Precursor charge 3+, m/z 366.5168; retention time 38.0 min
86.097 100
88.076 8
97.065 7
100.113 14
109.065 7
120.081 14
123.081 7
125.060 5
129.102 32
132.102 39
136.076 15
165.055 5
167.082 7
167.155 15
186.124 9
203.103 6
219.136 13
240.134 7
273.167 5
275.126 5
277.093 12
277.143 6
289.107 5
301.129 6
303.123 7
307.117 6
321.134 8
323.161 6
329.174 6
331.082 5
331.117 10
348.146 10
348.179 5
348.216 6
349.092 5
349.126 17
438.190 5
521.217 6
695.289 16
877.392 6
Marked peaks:
132.102 y1
301.129 b2
438.190 b3
695.289 b6
348.146 b6++
877.392 b8-H2O
275.126 internal HH
86.097 imm. L/I
136.076 imm. Y
ID: YHHEAGVTAL
Confidence: probable, 90%
Other possibilities: none
Mods: none
Calculated monoisotopic mass: 1096.5302 Da
Precursor error: -1.4 ppm
Cleavages seen: 4 of 9
Taxon: Homo sapiens
Neutral mass: 1096.529 Da
Order not fixed by the main ion series: Y1-H2, E4-G6, V7-A9

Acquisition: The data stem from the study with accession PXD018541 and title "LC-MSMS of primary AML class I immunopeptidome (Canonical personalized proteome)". Organism of origin: Homo sapiens. The sample: material: leukemic blasts; clinical group: acute myeloid leukemia; extract: MHC class I peptides. Enzyme field: none; sample not digested. Analysis was carried out on Q Exactive HF.